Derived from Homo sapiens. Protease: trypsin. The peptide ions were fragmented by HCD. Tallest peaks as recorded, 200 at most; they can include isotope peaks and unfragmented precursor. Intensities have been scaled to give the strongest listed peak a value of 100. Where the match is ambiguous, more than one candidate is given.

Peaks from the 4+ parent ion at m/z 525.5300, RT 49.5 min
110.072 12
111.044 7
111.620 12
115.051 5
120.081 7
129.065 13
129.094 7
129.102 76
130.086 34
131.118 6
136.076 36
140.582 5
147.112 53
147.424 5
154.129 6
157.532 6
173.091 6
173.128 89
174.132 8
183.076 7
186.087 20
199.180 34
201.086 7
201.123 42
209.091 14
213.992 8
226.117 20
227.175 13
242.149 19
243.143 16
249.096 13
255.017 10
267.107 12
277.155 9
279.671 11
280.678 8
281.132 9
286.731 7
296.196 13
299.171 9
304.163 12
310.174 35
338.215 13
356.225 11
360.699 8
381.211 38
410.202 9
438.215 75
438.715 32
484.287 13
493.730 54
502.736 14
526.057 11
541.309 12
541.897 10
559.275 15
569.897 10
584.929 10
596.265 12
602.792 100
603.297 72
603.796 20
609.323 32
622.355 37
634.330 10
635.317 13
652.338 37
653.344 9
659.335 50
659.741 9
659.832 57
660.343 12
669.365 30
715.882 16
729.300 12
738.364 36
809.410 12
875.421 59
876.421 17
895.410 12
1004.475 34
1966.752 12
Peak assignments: 147.112 y1, 310.174 y2, 381.211 y3, 609.323 y5, 738.364 y6, 875.421 y7, 438.215 y7^2+, 1004.475 y8, 502.736 y8^2+, 559.275 y9^2+, 602.792 y10^2+, 659.335 y11^2+, 715.882 y12^2+, 243.143 b2, 356.225 b3, 484.287 b4, 541.309 b5, 669.365 b6, 129.102 y1-18, 130.086 y1-17, 493.730 y8-18^2+, 226.117 b2-17, 338.215 b3-18, 652.338 b6-17, 173.091 internal-EA-28, 173.128 internal-LS-28, 183.076 internal-EA-18, 186.087 internal-QG, 199.180 internal-LL-28, 201.086 internal-EA, 201.123 internal-LS, 227.175 internal-LL, 242.149 internal-LQ, 249.096 internal-EH-18, 267.107 internal-EH, 299.171 internal-LQG, 110.072 imm(H), 136.076 imm(Y), 174.132 internal-LS-28 M+1, 438.715 y7^2+ M+1, 603.297 y10^2+ M+1, 603.796 y10^2+ M+2, 653.344 b6-17 M+1, 659.832 y11^2+ M+1, 876.421 y7 M+1
Suggested sequence: NKLQGQLLSIEHEVEAYK (99%)
Calculated monoisotopic mass: 2098.1059 Da
Error: -7.1 ppm
Share of listed intensity explained: 79%
Backbone bonds with an ion: 15 of 17
From protein: Dynamin-3 (DNM3, Q9UQ16)
Residues: 298-315